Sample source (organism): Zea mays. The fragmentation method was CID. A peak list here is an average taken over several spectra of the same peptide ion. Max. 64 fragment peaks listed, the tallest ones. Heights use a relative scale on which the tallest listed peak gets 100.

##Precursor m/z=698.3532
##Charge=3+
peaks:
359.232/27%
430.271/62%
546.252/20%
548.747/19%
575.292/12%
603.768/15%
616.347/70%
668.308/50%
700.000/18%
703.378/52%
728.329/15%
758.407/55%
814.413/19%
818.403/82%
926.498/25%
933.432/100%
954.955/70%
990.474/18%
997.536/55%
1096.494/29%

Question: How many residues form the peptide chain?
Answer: The peptide is 19 residues long.

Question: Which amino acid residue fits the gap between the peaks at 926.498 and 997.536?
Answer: They sit 71.038 apart, and that matches alanine (A) (residue mass 71.037).

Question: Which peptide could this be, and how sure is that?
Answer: LAPEHPLPAAYDDSWAALR
P(correct): 99%
Other possibilities: -

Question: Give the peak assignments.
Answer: 359.232 [y3] | 430.271 [y4] | 548.747 [y9^2+] | 616.347 [y5] | 668.308 [y12^2+] | 703.378 [y6] | 758.407 [b7] | 818.403 [y7] | 926.498 [b9] | 933.432 [y8] | 954.955 [y17^2+] | 990.474 [y18^2+] | 997.536 [b10] | 1096.494 [y9]

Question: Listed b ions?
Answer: b7, b9 and b10.

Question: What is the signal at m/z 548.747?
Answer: m/z 548.747 is y9^2+: the last 9 residues (YDDSWAALR), charge 2+.

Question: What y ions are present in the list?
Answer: y3, y4, y5, y6, y7, y8, y9, y12, y17 and y18.

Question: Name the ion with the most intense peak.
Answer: Ion: y8. m/z: 933.432. Corresponds to the last 8 residues (DDSWAALR), charge 1+.